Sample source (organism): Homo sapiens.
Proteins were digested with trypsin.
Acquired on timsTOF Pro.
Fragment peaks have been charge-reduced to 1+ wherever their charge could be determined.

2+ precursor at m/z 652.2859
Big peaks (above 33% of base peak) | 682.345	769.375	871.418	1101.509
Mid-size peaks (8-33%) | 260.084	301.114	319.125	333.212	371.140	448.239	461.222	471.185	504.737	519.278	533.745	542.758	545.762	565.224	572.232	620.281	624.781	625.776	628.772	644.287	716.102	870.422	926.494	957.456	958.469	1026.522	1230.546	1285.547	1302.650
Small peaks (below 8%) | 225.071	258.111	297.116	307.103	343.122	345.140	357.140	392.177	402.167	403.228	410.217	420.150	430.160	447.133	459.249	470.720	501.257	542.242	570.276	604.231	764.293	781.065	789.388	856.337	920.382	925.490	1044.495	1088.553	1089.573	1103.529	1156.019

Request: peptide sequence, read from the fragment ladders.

Neutral precursor mass: 1302.557 Da, from m/z 652.2859 at charge 2+.

The y ions, taken from the C-terminus, build up from water plus a proton (19.018):
y(n) 333.212: +314.194 = possibly K + W
y(n) 448.239: +115.027 = D
y(n) 519.278: +71.039 = A
y(n) 682.345: +163.067 = Y
y(n) 769.375: +87.030 = S
y(n) 870.422: +101.047 = T
y(n) 957.456: +87.034 = S
y(n) 1044.495: +87.039 = S
y(n) 1101.509: +57.014 = G
Delta (MH+ - last y): 202.06 = possibly D + S

The b ladder begins at 1.007 (a proton) and is read from the N-terminus:
b(n) 260.084: +259.077 = unidentified residues
b(n) 856.337: +596.253 = unidentified residues

Sequence with mass gaps: (202.06 Da)GSSTSYAD(314.194 Da).

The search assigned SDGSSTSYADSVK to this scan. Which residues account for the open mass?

202.06: SD, 202.059 by calculation
314.194: SVK, 314.195 by calculation
Calculated mass 1302.558 Da; observed 1302.557 Da.

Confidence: near certain
Fragment matches: 260.084 is b3, 333.212 is y3, 448.239 is y4, 470.720 is y9-NH3^2+, 519.278 is y5, 542.242 is y11-H2O^2+, 604.231 is b7-H2O, 682.345 is y6, 769.375 is y7, 856.337 is b9, 870.422 is y8, 957.456 is y9, 1044.495 is y10, 1101.509 is y11